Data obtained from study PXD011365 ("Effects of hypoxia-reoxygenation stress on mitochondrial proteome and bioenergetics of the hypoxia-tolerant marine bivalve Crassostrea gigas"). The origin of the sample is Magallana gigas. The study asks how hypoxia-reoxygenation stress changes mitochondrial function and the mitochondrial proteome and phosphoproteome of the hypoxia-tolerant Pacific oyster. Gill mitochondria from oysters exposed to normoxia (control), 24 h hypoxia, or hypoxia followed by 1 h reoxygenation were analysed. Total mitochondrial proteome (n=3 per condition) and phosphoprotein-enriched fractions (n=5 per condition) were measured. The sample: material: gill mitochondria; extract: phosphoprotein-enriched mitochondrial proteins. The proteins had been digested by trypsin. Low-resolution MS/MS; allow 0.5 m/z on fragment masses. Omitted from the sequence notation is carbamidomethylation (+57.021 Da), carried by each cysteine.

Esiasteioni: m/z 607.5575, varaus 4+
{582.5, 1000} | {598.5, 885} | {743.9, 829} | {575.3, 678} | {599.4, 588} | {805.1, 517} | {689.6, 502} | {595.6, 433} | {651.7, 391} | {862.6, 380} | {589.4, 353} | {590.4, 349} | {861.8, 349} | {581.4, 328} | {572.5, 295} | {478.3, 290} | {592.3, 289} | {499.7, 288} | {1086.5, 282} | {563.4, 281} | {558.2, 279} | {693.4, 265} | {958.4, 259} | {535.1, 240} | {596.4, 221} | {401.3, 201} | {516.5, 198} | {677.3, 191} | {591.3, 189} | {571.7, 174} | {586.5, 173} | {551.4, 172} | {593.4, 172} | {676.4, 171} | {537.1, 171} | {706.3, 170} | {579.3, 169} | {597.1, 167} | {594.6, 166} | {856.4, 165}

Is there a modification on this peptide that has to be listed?
No, none.

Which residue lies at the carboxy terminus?
Arginine, i.e. R.

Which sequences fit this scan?
TPYDDLPEGHIILEKDISTDR
Reliability: very strong, 99%

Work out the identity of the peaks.
y4 at 478.3, y13^3 at 499.7, b10^2 at 563.4, y15^3 at 575.3, y10-18^2 at 586.5, b5 at 592.3, y10^2 at 595.6, y11^2 at 651.7, b12^2 at 676.4, a6 at 677.3, y18^3 at 689.6, y6 at 706.3, y19^3 at 743.9, b15^2 or y15^2 at 861.8

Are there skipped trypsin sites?
Yes: after K15 (1 in all).